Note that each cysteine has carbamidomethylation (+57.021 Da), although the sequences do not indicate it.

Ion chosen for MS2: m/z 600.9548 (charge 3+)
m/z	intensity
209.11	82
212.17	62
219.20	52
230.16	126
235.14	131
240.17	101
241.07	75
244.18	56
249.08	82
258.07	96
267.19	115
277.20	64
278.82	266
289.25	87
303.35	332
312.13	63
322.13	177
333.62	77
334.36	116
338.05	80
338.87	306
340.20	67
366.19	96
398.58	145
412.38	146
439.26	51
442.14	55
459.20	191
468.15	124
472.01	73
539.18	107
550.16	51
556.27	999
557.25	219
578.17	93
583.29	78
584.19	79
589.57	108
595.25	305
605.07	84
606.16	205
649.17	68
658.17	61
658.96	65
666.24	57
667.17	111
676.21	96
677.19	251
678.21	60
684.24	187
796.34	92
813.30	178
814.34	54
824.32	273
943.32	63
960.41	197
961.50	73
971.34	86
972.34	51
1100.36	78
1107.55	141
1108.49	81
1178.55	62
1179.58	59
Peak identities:
| m/z | ion |
|---|---|
| 322.13 | y2 +FR |
| 459.20 | y3 +H |
| 556.27 | y4 +P |
| 278.82 | y4^2 |
| 684.24 | y5 +Q |
| 813.30 | y6 +E |
| 960.41 | y7 +F |
| 1107.55 | y8 +F |
| 1178.55 | y9 +A |
| 589.57 | y9^2 |
| 658.17 | y10^2 +H |
| 258.07 | b2 +QE |
| 312.13 | b5^2 +VEH |
| 442.14 | y3-17 |
| 539.18 | y4-17 |
| 796.34 | y6-17 |
| 340.20 | b3-17 |
| 468.15 | b4-18 |
| 606.16 | b5-17 |
| 676.21 | b6-18 |
| 677.19 | b6-17 |
| 824.32 | b7-17 |
| 412.38 | b7-18^2 |
| 971.34 | b8-17 |
| 550.16 | b9-18^2 |
| 230.16 | a2 or y3^2 |
| 595.25 | precursor-18^3 |
| 557.25 | y4 iso1 |
| 678.21 | b6-17 iso1 |
| 814.34 | y6 iso1 |
| 961.50 | y7 iso1 |
| 972.34 | b8-17 iso1 |
| 1108.49 | y8 iso1 |
Top candidate: QEVEHAFFEQPHFR (high, 99%)
Formula: C83H113N23O23; Monoisotopic mass: 1799.8380 Da; Precursor mass error: +2.6 ppm; Matched intensity: 63%; From protein: Cyclo(L-leucyl-L-leucyl) synthase (yvmC, O34351); Protein positions: 131-144; Species: Bacillus subtilis; Precursor neutral mass: 1799.843 Da; Order taken from the database: Q1-E2, V3-E4, F13-R14

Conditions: Source species: Bacillus subtilis subsp. subtilis NCIB 3610 = ATCC 6051 = DSM 10. Digestion enzyme: trypsin. The method of fragmentation was HCD. Low-resolution MS/MS; allow 0.5 m/z on fragment masses.